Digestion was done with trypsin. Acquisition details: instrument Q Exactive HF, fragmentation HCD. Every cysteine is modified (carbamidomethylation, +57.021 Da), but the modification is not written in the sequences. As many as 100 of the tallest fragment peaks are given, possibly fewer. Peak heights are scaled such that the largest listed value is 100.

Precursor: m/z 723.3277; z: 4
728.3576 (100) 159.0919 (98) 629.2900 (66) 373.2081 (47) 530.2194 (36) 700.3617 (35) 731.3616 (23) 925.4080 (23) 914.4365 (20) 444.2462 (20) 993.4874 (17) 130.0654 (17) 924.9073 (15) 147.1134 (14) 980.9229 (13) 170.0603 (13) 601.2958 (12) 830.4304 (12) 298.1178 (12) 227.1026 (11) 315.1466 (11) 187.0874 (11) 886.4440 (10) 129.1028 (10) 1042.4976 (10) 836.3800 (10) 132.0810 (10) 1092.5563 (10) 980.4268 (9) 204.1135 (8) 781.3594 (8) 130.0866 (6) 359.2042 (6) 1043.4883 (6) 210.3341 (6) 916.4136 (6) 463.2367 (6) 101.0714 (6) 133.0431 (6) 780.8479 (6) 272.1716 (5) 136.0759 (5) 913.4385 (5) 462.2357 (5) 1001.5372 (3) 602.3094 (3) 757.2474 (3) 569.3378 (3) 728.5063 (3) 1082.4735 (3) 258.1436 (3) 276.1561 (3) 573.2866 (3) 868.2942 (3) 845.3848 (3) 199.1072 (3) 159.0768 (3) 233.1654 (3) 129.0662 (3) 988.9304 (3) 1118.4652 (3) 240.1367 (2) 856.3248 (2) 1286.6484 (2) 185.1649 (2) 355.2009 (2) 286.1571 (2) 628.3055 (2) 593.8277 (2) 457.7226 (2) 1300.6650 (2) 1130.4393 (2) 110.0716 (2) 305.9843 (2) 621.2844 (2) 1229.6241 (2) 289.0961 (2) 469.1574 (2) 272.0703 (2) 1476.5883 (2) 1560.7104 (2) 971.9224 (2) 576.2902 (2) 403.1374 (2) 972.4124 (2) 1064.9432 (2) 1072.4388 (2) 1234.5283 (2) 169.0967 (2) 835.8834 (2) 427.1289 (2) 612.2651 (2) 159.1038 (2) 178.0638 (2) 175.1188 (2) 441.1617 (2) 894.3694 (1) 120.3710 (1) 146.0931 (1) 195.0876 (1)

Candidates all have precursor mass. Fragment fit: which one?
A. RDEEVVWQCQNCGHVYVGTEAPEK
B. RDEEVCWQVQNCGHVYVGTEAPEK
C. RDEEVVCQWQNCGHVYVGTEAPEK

The answer is A.

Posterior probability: 99%
Fragment assignments:
- Q immonium, 101.0714
- H immonium, 110.0716
- y(1)-H2O, 129.1028
- y(1)-NH3, 130.0866
- C(cam) immonium, 133.0431
- Y immonium, 136.0759
- y(1), 147.1134
- int. GT, 159.0768
- W immonium, 159.0919
- int. AP, 169.0967
- int. GH, 195.0876
- int. PE-CO, 199.1072
- int. PE, 227.1026
- y(2)-H2O, 258.1436
- y(2), 276.1561
- int. VW, 286.1571
- int. QC, 289.0961
- b(5)^2, 315.1466
- y(3)-H2O, 355.2009
- y(3), 373.2081
- int. CQN, 403.1374
- y(4), 444.2462
- b(7)^2, 457.7226
- b(4), 530.2194
- y(5), 573.2866
- a(5), 601.2958
- b(5)-NH3, 612.2651
- b(5), 629.2900
- a(6), 700.3617
- b(6), 728.3576
- y(7), 731.3616
- y(14)^2, 780.8479
- y(8), 830.4304
- y(15)-H2O^2, 835.8834
- y(15)-NH3^2, 836.3800
- a(7), 886.4440
- b(7), 914.4365
- y(16)^2, 924.9073
- y(16)^2 isotope, 925.4080
- y(17)-NH3^2, 980.4268
- y(17)-NH3^2 isotope, 980.9229
- y(17)^2, 988.9304
- y(9), 993.4874
- b(8), 1042.4976
- y(10), 1092.5563
- y(11), 1229.6241
- y(12), 1286.6484
- y(14), 1560.7104